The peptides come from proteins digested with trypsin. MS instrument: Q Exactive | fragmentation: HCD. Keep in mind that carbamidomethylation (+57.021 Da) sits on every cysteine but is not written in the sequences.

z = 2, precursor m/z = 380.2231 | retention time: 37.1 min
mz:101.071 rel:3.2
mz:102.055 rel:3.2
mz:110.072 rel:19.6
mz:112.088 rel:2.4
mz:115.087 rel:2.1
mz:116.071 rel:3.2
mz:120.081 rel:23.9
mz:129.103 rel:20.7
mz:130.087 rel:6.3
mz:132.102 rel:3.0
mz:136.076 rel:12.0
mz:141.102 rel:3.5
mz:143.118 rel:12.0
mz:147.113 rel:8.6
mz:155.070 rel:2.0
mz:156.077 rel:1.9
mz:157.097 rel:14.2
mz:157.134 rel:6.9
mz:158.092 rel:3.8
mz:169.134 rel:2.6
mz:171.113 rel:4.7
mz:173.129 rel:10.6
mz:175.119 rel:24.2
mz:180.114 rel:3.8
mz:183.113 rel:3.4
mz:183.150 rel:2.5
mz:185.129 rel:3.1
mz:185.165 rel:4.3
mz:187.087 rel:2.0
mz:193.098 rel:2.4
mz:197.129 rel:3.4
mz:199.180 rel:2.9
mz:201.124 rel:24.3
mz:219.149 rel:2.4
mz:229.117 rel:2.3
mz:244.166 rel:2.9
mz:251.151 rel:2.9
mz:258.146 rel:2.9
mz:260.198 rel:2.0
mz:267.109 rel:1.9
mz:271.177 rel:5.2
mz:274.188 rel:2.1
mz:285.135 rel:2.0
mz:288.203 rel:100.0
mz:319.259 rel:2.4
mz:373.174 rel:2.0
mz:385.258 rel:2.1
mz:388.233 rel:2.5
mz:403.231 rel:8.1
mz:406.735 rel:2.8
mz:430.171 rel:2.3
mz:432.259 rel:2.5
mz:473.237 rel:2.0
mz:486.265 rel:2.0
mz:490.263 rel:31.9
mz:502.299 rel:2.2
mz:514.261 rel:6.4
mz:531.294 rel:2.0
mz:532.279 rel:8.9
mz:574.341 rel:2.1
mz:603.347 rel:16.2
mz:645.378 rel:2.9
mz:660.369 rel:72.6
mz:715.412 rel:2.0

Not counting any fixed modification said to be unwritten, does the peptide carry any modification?
Negative.

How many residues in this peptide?
Length: 7 residues.

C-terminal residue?
Arginine [R].

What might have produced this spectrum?
VGISDIR (prob. 0.99)

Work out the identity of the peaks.
- imm. R-NH3, 112.088
- a2, 129.103
- internal GI-CO, 143.118
- b2, 157.097
- y1-NH3, 158.092
- internal GI, 171.113
- internal IS-CO, 173.129
- y1, 175.119
- internal IS-H2O, 183.113
- internal IS, 201.124
- internal DI, 229.117
- internal GIS, 258.146
- y2-NH3, 271.177
- y2, 288.203
- internal GISD, 373.174
- y3, 403.231
- y4-NH3, 473.237
- y4, 490.263
- y5, 603.347
- y6, 660.369

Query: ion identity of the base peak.
It is y2 at m/z 288.203: the last 2 residues (IR), charge 1+.